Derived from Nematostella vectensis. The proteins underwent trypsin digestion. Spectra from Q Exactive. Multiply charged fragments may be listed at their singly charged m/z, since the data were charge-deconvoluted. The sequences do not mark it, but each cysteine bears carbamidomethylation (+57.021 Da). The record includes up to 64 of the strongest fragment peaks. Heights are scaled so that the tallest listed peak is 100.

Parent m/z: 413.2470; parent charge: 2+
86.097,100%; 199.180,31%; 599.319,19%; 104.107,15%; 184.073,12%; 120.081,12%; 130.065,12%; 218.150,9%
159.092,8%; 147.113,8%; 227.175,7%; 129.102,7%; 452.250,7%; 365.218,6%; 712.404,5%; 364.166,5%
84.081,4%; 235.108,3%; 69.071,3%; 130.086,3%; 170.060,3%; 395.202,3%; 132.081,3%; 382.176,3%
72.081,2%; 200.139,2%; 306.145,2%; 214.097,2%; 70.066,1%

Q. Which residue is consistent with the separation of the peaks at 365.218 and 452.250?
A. The match is serine (S): gap 87.032, residue mass 87.032.

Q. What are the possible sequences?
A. ILFSFAK
Posterior probability: 99%

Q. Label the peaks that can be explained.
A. 147.113 y1+; 218.150 y2+; 365.218 y3+; 452.250 y4+; 599.319 y5+; 712.404 y6+; 227.175 b2+; 129.102 y1-H2O+; 130.086 y1-NH3+; 200.139 y2-H2O+; 199.180 a2+; 235.108 int FS; 306.145 int SFA; 364.166 int FSF-H2O; 382.176 int FSF; 84.081 Imm-K-NH3; 86.097 Imm-L/I; 120.081 Imm-F

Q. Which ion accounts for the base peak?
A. Ion Imm-L/I is the peak at m/z 86.097: the immonium ion of leucine or isoleucine.

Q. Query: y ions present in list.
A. y1, y2, y3, y4, y5 and y6.